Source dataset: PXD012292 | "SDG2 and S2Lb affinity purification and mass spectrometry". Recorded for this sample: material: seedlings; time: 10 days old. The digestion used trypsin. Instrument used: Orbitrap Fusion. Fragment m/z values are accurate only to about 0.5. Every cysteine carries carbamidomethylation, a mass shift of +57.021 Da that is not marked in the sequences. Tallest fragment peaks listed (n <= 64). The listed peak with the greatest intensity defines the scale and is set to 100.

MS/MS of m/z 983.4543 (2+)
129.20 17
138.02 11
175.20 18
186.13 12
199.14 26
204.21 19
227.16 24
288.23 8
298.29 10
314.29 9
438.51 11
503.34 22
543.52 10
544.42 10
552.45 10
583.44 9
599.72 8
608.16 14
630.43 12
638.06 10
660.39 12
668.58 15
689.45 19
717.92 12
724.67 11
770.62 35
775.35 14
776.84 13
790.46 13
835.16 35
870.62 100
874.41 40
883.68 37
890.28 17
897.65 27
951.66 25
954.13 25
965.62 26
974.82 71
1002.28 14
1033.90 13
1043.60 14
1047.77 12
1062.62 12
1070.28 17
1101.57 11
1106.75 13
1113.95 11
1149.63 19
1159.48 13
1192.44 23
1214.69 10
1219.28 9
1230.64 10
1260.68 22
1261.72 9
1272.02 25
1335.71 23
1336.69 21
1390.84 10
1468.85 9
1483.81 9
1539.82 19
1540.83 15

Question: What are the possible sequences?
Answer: LIAEGFGEDDDDADSKLR 0.99

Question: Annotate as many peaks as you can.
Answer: 175.20: y1 | 288.23: y2 | 503.34: y4 | 689.45: y6 | 1149.63: y10 | 1335.71: y12 | 668.58: y12^2 | 1539.82: y14 | 770.62: y14^2 | 835.16: y15^2 | 870.62: y16^2 | 227.16: b2 | 298.29: b3 | 199.14: a2 | 660.39: a7 | 974.82: p-18^2 | 1336.69: y12 M+1 | 1540.83: y14 M+1

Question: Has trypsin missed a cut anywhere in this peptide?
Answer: It contains 1, located after K16.

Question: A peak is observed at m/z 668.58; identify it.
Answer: The peak at m/z 668.58 comes from y12^2, that is, the last 12 residues (GEDDDDADSKLR), charge 2+.